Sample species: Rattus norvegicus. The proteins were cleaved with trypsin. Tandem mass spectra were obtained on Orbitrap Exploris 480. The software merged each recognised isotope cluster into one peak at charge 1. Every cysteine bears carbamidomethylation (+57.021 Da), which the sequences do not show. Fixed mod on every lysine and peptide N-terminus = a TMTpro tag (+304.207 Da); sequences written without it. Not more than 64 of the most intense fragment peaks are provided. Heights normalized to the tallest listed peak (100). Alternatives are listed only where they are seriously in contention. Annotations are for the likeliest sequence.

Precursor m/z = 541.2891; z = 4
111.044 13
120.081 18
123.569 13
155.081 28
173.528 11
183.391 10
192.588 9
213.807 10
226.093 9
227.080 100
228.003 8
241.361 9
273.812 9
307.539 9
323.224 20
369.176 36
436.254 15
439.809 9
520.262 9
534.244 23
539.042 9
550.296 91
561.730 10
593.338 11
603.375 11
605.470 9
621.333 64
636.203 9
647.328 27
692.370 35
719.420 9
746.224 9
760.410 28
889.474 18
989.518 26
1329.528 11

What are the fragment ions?
155.08: internal PG
369.18: internal PGVD
436.25: b1
534.24: y4
550.30: b2
593.34: a3
621.33: b3
647.33: y5
692.37: b4
760.41: y6
989.52: y8

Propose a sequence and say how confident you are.
MNAAPGVDLTQLLNNMR
Posterior probability: 0.99
Alternatives: none close